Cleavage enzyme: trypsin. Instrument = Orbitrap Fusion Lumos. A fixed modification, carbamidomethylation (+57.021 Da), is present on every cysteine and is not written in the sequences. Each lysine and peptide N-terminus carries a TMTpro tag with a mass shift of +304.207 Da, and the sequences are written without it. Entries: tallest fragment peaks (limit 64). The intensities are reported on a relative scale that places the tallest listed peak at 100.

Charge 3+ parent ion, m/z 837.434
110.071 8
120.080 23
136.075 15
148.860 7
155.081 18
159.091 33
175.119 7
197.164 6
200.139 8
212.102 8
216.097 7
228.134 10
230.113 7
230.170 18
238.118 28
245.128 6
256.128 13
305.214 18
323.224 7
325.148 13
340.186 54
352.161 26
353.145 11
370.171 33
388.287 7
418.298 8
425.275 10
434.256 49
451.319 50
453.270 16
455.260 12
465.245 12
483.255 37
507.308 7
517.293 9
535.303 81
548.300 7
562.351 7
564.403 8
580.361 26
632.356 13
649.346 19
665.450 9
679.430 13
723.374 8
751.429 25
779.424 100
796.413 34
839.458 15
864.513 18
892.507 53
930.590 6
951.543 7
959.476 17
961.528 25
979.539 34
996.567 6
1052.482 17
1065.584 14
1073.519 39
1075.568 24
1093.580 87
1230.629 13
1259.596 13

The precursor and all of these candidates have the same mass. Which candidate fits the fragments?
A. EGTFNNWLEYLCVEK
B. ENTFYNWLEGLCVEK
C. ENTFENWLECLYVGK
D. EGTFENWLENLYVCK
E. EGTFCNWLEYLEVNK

B - ENTFYNWLEGLCVEK.

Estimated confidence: confident
Peak identities: [(120.08, "Imm-F"), (136.08, "Imm-Y"), (159.09, "Imm-W"), (305.21, "cleaved tag"), (434.26, "b(1)"), (451.32, "y(1)"), (548.30, "b(2)"), (562.35, "y(2)-H2O"), (580.36, "y(2)"), (649.35, "b(3)"), (679.43, "y(3)"), (796.41, "b(4)"), (839.46, "y(4)"), (959.48, "b(5)"), (1073.52, "b(6)"), (1259.60, "b(7)")]